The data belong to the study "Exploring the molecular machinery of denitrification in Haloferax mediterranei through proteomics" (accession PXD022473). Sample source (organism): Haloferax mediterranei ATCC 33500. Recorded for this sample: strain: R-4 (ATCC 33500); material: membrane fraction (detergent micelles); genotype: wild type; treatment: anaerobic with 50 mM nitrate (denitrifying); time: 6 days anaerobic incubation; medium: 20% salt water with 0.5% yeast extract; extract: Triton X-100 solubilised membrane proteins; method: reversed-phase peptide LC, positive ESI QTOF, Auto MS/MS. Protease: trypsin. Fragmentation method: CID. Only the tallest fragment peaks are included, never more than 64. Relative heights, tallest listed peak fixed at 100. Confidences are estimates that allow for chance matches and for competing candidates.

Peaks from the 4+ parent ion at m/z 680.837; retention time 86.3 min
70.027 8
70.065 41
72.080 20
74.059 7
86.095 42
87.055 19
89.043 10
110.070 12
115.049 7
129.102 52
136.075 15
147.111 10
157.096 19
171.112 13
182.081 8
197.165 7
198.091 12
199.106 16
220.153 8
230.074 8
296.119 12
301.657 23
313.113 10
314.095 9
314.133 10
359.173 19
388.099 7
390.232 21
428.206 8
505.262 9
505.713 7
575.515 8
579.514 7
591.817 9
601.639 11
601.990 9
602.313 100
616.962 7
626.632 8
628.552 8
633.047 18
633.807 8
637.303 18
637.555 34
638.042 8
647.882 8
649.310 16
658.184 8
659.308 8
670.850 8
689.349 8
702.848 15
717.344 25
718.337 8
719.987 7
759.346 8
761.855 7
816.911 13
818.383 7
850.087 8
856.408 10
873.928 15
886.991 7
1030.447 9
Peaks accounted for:
  70.065 P immonium
  72.080 V immonium
  74.059 y1 2+
  86.095 L/I immonium
  87.055 N immonium
  110.070 H immonium
  129.102 a2
  136.075 Y immonium
  147.111 y1
  157.096 b2
  171.112 int GI
  199.106 int PT
  230.074 int DN
  301.657 y6 2+
  314.133 int TDP
  359.173 y7 2+
  390.232 y4
  505.262 y5
  602.313 y6
  637.303 y12 2+
  717.344 y7
  818.383 y8
  1030.447 y10-NH3
Interpretation: GVPTTLWTYYHAGILDNTDPDTAAK (confidence 0.90)
PTMs: none
Monoisotopic mass: 2719.3130 Da
Matched intensity: 56%
Order taken from the database: G1-V2, P3-G13, I14-N17, T22-A24